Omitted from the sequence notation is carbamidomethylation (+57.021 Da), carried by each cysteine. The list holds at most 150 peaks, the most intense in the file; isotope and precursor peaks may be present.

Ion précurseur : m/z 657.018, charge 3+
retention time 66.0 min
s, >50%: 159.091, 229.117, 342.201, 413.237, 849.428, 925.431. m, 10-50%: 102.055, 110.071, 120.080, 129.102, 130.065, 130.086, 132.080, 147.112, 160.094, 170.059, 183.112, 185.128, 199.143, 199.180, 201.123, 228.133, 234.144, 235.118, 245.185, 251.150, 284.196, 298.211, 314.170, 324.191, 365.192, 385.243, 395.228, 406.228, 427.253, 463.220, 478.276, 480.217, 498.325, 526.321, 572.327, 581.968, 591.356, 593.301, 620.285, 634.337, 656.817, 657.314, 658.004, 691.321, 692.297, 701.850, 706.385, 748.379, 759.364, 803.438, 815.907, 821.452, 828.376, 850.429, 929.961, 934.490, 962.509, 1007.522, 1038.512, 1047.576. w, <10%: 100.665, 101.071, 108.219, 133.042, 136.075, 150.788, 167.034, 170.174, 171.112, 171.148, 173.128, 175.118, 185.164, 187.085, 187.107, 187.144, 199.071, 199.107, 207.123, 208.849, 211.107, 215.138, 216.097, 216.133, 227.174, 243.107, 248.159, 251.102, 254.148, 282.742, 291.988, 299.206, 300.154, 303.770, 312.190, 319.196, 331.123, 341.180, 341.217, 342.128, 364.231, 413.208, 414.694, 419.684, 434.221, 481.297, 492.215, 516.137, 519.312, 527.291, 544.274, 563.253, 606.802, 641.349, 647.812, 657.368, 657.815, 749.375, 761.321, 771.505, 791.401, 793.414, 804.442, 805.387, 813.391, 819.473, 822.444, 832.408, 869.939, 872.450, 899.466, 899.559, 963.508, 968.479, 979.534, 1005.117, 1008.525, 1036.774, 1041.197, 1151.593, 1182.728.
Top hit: NIHILTEWITNDISATK
Assignment confidence: 99%
Formula: C88H141N23O28 | Calculated monoisotopic mass: 1968.0316 Da | Bonds covered: 14 of 16 | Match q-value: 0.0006 | Source protein: Nicotinamide-nucleotide adenylyltransferase (LOC116287624, A0A6P8HBV6) | Measured neutral mass: 1968.032 Da | Order not shown by the fragments: N1-I2, T6-E7
Assigned peaks: 159.091 is immonium W, 849.428 is y8, 478.276 is b4, 821.452 is b7, 850.429 is y8 13C, 365.192 is b3, 803.438 is b7-18, 110.071 is immonium H, 748.379 is y7, 1007.522 is b8, 147.112 is y1, 129.102 is y1-18, 406.228 is y4, 130.086 is y1-17, 591.356 is b5, 962.509 is y9, 228.133 is b2, 634.337 is y6, 102.055 is immonium E, 160.094 is immonium W 13C, 519.312 is y5, 979.534 is a8, 804.442 is b7-18 13C, 1008.525 is b8 13C, 248.159 is y2, 211.107 is b2-17, 319.196 is y3, 832.408 is y8-17, 331.123 is int(TND), 963.508 is y9 13C, 364.231 is int(IHI)

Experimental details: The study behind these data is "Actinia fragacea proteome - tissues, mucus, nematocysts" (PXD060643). Organism(s): Actinia fragacea. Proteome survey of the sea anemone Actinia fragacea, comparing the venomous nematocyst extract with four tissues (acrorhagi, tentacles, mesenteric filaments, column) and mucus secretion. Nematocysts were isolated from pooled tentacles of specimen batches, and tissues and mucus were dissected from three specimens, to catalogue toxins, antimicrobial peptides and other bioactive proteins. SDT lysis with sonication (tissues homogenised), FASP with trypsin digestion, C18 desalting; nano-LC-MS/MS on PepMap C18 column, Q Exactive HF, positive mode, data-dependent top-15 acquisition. Conditions of this sample: extract: SDT buffer protein extract, trypsin digest. Digestion enzyme: trypsin. The instrument used was Q Exactive HF.